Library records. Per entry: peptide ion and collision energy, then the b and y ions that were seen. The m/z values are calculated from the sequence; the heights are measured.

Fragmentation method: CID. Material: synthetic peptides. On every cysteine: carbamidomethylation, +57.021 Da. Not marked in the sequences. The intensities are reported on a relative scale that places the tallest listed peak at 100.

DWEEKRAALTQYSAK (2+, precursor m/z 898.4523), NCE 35
(302.114,2) = b2+
(305.182,3) = y3+
(431.156,1) = b3+
(468.245,5) = y4+
(560.199,2) = b4+
(596.304,3) = y5+
(618.857,9) = y11++
(664.833,2) = b11++
(683.378,7) = y12++
(697.352,10) = y6+
(746.365,3) = b12++
(747.899,5) = y13++
(789.881,2) = b13++
(810.436,6) = y7+
(825.400,6) = b14++
(840.939,100) = y14++
(844.395,5) = b6+
(881.473,8) = y8+
(915.432,2) = b7+
(952.510,6) = y9+
(986.469,7) = b8+
(1099.553,12) = b9+
(1108.611,6) = y10+
(1200.601,3) = b10+
(1236.706,3) = y11+
(1328.659,7) = b11+
(1491.723,6) = b12+
(1578.755,1) = b13+
(1649.792,1) = b14+

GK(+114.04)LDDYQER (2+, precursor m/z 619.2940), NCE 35
(264.642,4) = b4++
(300.167,26) = b2+
(304.162,10) = y2+
(413.251,29) = b3+
(432.220,15) = y3+
(528.278,13) = b4+
(590.783,23) = y8++
(595.283,28) = y4+
(643.305,15) = b5+
(710.310,26) = y5+
(806.368,8) = b6+
(825.337,74) = y6+
(934.427,7) = b7+
(938.421,100) = y7+
(1063.469,8) = b8+

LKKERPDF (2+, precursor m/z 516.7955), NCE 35
(242.186,20) = b2+
(267.637,1) = y4++
(370.281,2) = b3+
(378.166,7) = y3+
(396.206,6) = y6++
(434.256,70) = b7++
(460.253,28) = y7++
(499.324,10) = b4+
(534.267,15) = y4+
(655.425,5) = b5+
(663.310,29) = y5+
(791.405,100) = y6+

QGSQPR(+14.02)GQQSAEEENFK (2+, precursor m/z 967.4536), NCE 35
(273.119,1) = b3+
(294.181,9) = y2+
(401.178,5) = b4+
(408.224,27) = y3+
(427.217,2) = b8++
(534.763,3) = b10++
(537.267,47) = y4+
(541.243,2) = y9++
(570.281,1) = b11++
(634.803,4) = b12++
(666.309,59) = y5+
(668.347,5) = b6+
(699.324,16) = b13++
(718.842,5) = y12++
(725.369,4) = b7+
(763.845,8) = b14++
(767.368,35) = y13++
(795.352,39) = y6+
(820.867,21) = b15++
(831.398,16) = y14++
(853.427,17) = b8+
(866.389,16) = y7+
(874.914,25) = y15++
(894.401,50) = b16++
(903.424,100) = y16++
(953.421,24) = y8+
(981.486,17) = b9+
(1068.518,8) = b10+
(1081.480,6) = y9+
(1139.555,19) = b11+
(1209.538,4) = y10+
(1266.560,22) = y11+
(1268.598,63) = b12+
(1397.640,34) = b13+
(1436.676,1) = y12+
(1526.683,21) = b14+
(1533.729,14) = y13+
(1640.726,4) = b15+
(1787.794,4) = b16+

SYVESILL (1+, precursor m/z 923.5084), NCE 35
(350.171,3) = b3+
(445.302,3) = y4+
(479.214,11) = b4+
(566.246,8) = b5+
(574.345,6) = y5+
(673.413,5) = y6+
(679.330,86) = b6+
(792.414,100) = b7+